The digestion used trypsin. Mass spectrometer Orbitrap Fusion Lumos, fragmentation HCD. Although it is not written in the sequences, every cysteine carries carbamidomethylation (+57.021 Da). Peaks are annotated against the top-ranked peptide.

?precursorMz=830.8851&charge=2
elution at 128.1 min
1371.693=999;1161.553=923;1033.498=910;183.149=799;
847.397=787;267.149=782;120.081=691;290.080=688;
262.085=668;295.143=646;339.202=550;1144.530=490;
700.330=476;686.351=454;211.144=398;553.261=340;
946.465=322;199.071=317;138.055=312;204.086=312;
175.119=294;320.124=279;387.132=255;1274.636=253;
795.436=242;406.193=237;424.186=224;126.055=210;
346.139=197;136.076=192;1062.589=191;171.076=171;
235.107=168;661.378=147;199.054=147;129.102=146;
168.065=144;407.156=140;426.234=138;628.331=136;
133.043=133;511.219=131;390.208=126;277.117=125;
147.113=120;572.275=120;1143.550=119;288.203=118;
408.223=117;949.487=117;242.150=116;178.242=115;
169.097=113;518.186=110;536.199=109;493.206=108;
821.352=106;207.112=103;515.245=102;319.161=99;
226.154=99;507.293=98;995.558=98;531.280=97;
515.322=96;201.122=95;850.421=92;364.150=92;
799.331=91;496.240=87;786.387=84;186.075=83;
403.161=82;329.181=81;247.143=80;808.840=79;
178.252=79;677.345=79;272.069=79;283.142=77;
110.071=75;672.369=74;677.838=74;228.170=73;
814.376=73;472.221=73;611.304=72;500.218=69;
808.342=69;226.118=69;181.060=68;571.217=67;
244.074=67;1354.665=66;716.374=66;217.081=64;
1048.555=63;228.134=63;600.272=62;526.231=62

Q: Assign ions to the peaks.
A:
147.113,y(1)
319.161,y(3)
406.193,y(4)
553.261,y(5)
700.330,y(6)
847.397,y(7)
946.465,y(8)
1033.498,y(9)
1161.553,y(10)
1274.636,y(11)
1371.693,y(12)
686.351,y(12)++
290.080,b(2)
387.132,b(3)
500.218,b(4)
814.376,b(7)
129.102,y(1)-H2O
1143.550,y(10)-H2O
1144.530,y(10)-NH3
572.275,y(10)-H2O++
1354.665,y(12)-NH3
677.345,y(12)-H2O++
677.838,y(12)-NH3++
272.069,b(2)-H2O
133.043,a(1)
262.085,a(2)
472.221,a(4)
183.149,int. PI-CO
207.112,int. FS-CO
211.144,int. PI
235.107,int. FS
242.150,int. IQ
247.143,int. VF
267.149,int. FF-CO
295.143,int. FF
329.181,int. IQS
339.202,int. PIQ
407.156,int. FSGD
426.234,int. PIQS
672.369,int. PIQSVF
120.081,immonium F

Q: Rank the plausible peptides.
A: {"CEPIQSVFFFSGDK": "99%"}

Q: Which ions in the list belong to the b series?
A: b2, b3, b4 and b7.

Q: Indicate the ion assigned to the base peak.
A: Identity of m/z 1371.693: y(12) - the last 12 residues (PIQSVFFFSGDK), charge 1+.

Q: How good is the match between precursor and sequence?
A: The m/z should be 830.8874 in theory, so the error is -2.8 ppm.